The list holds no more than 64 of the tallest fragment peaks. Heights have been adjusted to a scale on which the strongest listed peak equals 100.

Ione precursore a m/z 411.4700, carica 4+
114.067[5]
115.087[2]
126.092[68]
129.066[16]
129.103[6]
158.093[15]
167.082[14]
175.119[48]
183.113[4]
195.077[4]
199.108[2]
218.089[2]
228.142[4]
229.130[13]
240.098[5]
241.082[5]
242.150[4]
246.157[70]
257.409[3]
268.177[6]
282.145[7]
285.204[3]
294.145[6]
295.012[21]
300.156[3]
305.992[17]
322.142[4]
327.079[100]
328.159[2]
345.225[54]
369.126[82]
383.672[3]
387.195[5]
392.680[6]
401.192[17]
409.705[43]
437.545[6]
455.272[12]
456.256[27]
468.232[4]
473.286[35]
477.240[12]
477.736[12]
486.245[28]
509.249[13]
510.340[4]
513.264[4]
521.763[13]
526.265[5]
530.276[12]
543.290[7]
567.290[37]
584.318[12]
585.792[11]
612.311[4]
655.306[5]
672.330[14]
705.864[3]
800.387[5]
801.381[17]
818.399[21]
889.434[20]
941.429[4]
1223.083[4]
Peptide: KREEEEK(ac)AQQVAR
Reliability: 99%
PTMs: acetylation on K7
Backbone bonds with an ion: 10 of 12
Taxon: Homo sapiens
Identified fragments:
126.092 → imm. K(ac)-NH3
158.093 → y1-NH3
175.119 → y1
229.130 → y2-NH3
242.150 → int(K(ac)A)
246.157 → y2
268.177 → b2-NH3
282.145 → int(EK(ac)-H2O)
285.204 → b2
300.156 → int(EK(ac))
328.159 → b5-NH3 2+
345.225 → y3
392.680 → b6-NH3 2+
401.192 → b6 2+
455.272 → y4-H2O
456.256 → y4-NH3
473.286 → y4
477.240 → b7-H2O 2+
477.736 → b7-NH3 2+
486.245 → b7 2+
521.763 → b8 2+
526.265 → b4-NH3
543.290 → b4
584.318 → y5-NH3
585.792 → b9 2+
655.306 → b5-NH3
672.330 → b5
801.381 → b6

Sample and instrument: The sample under study is from Homo sapiens. The proteins were cleaved with trypsin. Fragmentation type: HCD.